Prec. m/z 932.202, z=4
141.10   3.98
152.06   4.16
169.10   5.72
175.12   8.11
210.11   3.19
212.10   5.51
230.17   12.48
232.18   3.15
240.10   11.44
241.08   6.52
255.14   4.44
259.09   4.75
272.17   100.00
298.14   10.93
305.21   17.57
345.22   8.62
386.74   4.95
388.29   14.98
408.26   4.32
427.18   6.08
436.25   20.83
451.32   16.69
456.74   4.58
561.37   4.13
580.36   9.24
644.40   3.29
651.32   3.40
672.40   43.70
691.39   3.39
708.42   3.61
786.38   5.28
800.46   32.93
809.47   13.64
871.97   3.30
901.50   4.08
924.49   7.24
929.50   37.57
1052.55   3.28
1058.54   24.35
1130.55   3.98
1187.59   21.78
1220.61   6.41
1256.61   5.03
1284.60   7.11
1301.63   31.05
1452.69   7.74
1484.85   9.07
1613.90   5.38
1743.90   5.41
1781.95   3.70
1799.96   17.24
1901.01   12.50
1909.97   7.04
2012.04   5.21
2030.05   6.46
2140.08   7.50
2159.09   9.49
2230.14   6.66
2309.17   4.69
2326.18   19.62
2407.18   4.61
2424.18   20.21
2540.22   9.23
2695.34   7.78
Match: [+42.0106]-S[+79.9663]QK[+304.2071]QEEENPAEETGEEK[+304.2071]QDTQEK[+304.2071]
Certainty: very strong, 99%
Mods: acetylation on the N-terminus, phosphorylation on S1, a TMTpro tag on K3, a TMTpro tag on K17 and a TMTpro tag on K23; Molecular formula: C133[13C]21H249N34[15N]6O63P; Theoretical neutral mass: 3724.7774 Da; Share of listed intensity explained: 56%; Backbone bonds with an ion: 14 of 22; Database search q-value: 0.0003; Protein: Alpha-endosulfine (Ensa, P60840); Position in protein: 2-24; Order taken from the database: S1-P9
Annotated peaks: 672.40 b(3)-H3PO4; 929.50 b(5)-H3PO4; 800.46 b(4)-H3PO4; 1301.63 b(8)-H3PO4; 1058.54 b(6)-H3PO4; 1187.59 b(7)-H3PO4; 305.21 whole tag; 1799.96 y(10); 451.32 y(1); 809.47 y(4); 1901.01 y(11); 240.10 b(2)-H3PO4; 298.14 int PAE; 2159.09 y(13); 580.36 y(2); 1484.85 y(7); 924.49 y(5); 2230.14 y(14); 241.08 int EE-H2O; 2030.05 y(12); 427.18 int PAEE; 169.10 int PA; 212.10 int NP; 1613.90 y(8); 2012.04 y(12)-H2O; 259.09 int EE; 2309.17 y(15)-H2O; 561.37 int QK[+304.2071]; 141.10 int PA-CO; 1781.95 y(10)-H2O; 708.42 y(3); 651.32 b(8)-H3PO4²⁺; 691.39 y(3)-NH3; 871.97 y(9)²⁺; 1052.55 y(6)

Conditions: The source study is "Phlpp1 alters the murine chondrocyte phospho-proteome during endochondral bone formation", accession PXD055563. Organism: Mus musculus. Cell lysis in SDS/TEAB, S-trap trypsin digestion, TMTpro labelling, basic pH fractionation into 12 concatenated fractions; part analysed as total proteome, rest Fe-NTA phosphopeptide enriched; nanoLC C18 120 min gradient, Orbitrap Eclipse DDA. Sample conditions: material: chondrocytes; extract: phosphopeptide enriched (Fe-NTA); fraction: 02. Protein digestion was performed with trypsin.